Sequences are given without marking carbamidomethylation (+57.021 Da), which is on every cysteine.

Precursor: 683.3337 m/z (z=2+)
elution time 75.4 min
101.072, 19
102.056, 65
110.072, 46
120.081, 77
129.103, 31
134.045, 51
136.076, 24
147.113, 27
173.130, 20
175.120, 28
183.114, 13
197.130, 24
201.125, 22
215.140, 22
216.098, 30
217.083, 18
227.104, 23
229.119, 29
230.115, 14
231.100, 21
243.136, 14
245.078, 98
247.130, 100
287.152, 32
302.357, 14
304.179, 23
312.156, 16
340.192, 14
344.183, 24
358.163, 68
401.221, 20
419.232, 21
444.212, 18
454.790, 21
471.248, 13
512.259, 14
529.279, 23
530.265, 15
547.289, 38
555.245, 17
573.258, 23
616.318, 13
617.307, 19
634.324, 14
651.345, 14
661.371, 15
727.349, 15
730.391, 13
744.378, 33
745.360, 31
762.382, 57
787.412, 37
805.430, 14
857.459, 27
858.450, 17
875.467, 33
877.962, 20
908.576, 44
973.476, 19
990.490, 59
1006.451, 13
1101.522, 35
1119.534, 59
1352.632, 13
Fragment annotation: 134.045 = y1; 247.130 = y2; 419.232 = b4; 547.289 = b5; 634.324 = b6; 762.382 = b7; 875.467 = b8; 990.490 = b9; 1119.534 = b10; 229.119 = y2-H2O; 358.163 = y3-H2O; 401.221 = b4-H2O; 529.279 = b5-H2O; 530.265 = b5-NH3; 616.318 = b6-H2O; 744.378 = b7-H2O; 745.360 = b7-NH3; 857.459 = b8-H2O; 973.476 = b9-NH3; 1101.522 = b10-H2O; 215.140 = EI-CO internal; 216.098 = QS internal; 217.083 = DE-CO internal; 230.115 = TQ internal; 243.136 = EI internal; 245.078 = DE internal; 444.212 = SQID internal; 471.248 = IDEI internal; 101.072 = imm. Q; 102.056 = imm. E; 120.081 = imm. F
Peptide call: LGFTQSQIDEID
Certainty: 99%
Alternative assignments: none in contention
Modifications: none
Theoretical neutral mass: 1364.6460 Da
Share of listed intensity explained: 62%
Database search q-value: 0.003
Organism: Homo sapiens
Measured neutral mass: 1364.653 Da

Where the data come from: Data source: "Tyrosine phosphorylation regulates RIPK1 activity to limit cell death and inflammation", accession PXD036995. Taxonomy: Homo sapiens. The sample: strain: HEK293T; material: cells; genotype: overexpression of Flag-tagged human RIPK1; treatment: anti-Flag pull-down of Flag-RIPK1; extract: anti-Flag immunoprecipitate, in-gel tryptic digest. Proteins were cut into peptides with trypsin. Peptides were fragmented with HCD and the spectra were recorded on Orbitrap Fusion.